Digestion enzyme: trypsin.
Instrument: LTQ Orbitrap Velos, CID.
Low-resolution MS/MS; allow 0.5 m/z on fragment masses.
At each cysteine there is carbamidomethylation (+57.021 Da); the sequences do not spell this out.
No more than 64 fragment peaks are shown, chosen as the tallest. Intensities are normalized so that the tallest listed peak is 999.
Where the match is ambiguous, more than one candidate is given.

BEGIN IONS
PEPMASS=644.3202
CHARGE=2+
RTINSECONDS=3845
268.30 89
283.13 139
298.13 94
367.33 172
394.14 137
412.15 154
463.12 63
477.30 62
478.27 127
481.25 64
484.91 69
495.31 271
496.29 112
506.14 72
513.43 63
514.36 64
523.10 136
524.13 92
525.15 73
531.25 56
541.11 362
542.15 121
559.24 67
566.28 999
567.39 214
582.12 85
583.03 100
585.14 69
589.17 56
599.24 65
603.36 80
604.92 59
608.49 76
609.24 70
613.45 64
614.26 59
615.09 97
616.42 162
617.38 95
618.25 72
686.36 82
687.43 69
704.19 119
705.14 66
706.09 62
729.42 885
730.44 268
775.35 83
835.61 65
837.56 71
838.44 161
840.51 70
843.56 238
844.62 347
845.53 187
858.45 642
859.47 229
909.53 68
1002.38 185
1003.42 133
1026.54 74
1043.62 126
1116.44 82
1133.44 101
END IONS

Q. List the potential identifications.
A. {"EDGQEYAQVIK[Label:13C(6)15N(2)]": "almost certain"}

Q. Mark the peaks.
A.
y2 268.30
y3 367.33
y4 495.31
y5 566.28
y6 729.42
y7 858.45
y9 1043.62
b5 559.24
b10 1133.44
y4-H2O 477.30
y4-NH3 478.27
y7-H2O 840.51
y9-NH3 1026.54
b4-H2O 412.15
b5-H2O 541.11
b6-H2O 704.19
b7-H2O 775.35
b9-H2O 1002.38
b10-NH3 1116.44
a5 531.25
y4 13C 496.29
y5 13C 567.39
y6 13C 730.44
y7 13C 859.47